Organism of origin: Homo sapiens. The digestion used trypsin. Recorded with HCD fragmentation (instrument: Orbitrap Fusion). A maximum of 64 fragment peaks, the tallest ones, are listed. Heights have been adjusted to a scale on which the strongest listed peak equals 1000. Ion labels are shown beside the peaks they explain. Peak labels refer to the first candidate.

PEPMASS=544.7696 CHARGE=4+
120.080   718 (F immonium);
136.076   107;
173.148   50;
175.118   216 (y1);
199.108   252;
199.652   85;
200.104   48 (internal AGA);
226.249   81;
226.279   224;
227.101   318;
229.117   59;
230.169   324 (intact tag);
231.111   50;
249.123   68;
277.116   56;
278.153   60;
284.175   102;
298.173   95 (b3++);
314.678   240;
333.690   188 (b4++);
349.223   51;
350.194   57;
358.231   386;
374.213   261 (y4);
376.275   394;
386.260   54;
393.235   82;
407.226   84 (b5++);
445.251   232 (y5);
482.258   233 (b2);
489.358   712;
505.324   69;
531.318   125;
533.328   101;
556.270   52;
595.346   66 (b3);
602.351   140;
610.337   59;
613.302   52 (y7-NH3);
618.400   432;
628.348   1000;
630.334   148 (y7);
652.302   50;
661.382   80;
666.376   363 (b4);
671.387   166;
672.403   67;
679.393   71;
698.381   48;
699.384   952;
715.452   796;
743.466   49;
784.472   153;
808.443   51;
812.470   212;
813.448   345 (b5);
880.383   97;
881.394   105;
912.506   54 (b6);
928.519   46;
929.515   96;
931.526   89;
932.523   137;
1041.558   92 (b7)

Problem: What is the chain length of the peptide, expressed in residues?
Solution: The peptide is 18 residues long.

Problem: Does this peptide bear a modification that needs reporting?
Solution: Yes, the peptide bears a TMT 6/10/11-plex tag on the N-terminus.

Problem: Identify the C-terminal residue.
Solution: That is arginine (R).

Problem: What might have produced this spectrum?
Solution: [TMT6plex]-HDIAFVEFENDGQAGAAR
Confidence: near certain, 99%

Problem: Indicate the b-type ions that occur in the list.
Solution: b2, b3, b4, b5, b6 and b7.

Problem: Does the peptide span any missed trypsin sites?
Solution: No missed sites.

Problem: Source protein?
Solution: U2 small nuclear ribonucleoprotein B'' (SNRPB2, P08579), residues 187 to 204.

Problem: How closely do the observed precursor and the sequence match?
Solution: Referenced to the computed m/z of 544.7710, the error is -2.5 ppm.